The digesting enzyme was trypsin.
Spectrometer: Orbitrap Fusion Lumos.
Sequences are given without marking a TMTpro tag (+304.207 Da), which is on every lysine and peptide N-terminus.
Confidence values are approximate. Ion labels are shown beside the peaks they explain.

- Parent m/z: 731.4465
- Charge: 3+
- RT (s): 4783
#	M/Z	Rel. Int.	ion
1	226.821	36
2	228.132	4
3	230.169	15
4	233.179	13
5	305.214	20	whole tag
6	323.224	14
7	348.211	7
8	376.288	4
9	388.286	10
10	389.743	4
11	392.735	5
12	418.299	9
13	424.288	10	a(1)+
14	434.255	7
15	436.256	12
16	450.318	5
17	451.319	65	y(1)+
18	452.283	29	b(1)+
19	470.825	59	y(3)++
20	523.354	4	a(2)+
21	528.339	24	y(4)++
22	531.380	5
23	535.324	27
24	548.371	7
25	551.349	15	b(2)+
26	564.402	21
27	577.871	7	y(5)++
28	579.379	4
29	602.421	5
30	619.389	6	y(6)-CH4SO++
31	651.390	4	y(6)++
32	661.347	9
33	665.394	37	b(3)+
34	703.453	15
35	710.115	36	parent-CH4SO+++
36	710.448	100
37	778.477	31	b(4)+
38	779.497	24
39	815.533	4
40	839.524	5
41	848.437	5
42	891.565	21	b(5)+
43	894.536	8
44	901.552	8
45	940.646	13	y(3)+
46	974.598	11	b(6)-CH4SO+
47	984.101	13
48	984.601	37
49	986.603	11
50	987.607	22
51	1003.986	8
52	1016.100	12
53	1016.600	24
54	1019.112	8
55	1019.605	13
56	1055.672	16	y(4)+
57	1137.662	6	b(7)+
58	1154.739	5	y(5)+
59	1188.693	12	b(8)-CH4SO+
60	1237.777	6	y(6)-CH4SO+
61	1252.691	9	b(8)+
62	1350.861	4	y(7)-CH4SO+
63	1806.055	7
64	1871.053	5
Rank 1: FVNILM[+15.9949]VDGKK
Assignment confidence: 0.99
Chemical formula: C82[13C]21H173N17[15N]6O25S | Precursor mass error: -2.0 ppm | Intensity explained: 45% | Backbone bonds with an ion: 9 of 10 | Residues whose order the peaks leave open: G9-K10